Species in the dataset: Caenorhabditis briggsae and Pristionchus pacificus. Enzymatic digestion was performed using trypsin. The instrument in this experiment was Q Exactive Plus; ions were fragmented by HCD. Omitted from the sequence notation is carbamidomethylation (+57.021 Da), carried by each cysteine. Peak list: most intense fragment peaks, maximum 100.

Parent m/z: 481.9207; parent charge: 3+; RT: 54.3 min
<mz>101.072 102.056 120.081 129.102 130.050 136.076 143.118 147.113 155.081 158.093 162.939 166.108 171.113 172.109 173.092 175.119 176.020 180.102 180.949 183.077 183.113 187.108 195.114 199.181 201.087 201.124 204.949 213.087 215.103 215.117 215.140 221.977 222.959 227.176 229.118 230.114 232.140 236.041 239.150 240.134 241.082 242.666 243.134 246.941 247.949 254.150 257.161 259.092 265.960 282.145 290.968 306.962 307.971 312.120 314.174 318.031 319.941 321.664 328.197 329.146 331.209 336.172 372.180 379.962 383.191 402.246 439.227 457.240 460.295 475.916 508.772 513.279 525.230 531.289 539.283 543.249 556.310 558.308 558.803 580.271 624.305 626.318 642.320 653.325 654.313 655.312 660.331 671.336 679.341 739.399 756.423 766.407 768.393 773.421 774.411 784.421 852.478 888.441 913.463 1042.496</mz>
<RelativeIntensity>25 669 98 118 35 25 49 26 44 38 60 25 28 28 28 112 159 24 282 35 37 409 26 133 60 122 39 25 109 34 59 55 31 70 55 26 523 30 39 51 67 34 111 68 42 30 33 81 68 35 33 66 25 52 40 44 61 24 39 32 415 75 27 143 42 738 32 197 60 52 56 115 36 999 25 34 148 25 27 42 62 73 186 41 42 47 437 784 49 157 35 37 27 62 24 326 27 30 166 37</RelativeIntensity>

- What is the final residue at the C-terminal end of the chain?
  Arginine, R.

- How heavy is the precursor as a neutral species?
  In daltons, 1442.740, from (m/z − 1.00728) × 3.

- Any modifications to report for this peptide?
  No, none to report.

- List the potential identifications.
  KQAEVDLEEAVGR [99%]

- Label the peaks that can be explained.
  531.289 [y5] | 671.336 [b6] | 402.246 [y4] | 102.056 [imm(E)] | 232.140 [y2] | 660.331 [y6] | 331.209 [y3] | 187.108 [internal VD-CO] | 784.421 [b7] | 457.240 [b4] | 642.320 [y6-H2O] | 913.463 [b8] | 556.310 [b5] | 201.124 [internal EV-CO] | 513.279 [y5-H2O] | 175.119 [y1] | 243.134 [internal LE] | 215.103 [internal VD] | 120.081 [b2-H2O++] | 259.092 [internal EE] | 336.172 [b6++] | 626.318 [b12-H2O++] | 241.082 [internal EE-H2O] | 773.421 [y7] | 201.087 [internal AE] | 215.140 [internal LE-CO] | 229.118 [internal EV] | 475.916 [parent-H2O+++] | 240.134 [b2-NH3] | 143.118 [internal AV-CO] | 654.313 [b6-NH3] | 653.325 [b6-H2O] | 239.150 [b2-H2O] | 328.197 [b3] | 158.093 [y1-NH3] | 1042.496 [b9] | 766.407 [b7-H2O] | 183.077 [internal AE-H2O] | 756.423 [a7] | 215.117 [y2-NH3] | 257.161 [b2] | 329.146 [internal QAE] | 439.227 [b4-H2O] | 888.441 [y8] | 171.113 [internal AV] | 173.092 [internal AE-CO] | 539.283 [b5-NH3] | 166.108 [y3++] | 101.072 [imm(Q)] | 321.664 [y6-H2O++]

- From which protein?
  Paramyosin (WBGene00113196, A0A2A6BN72, Pristionchus pacificus), residues 631 to 643.

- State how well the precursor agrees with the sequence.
  Theoretical m/z 481.9195; mass error +2.6 ppm.

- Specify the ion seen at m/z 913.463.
  It is b8 at m/z 913.463: the first 8 residues (KQAEVDLE), charge 1+.

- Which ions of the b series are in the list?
  b2, b3, b4, b5, b6, b7, b8 and b9.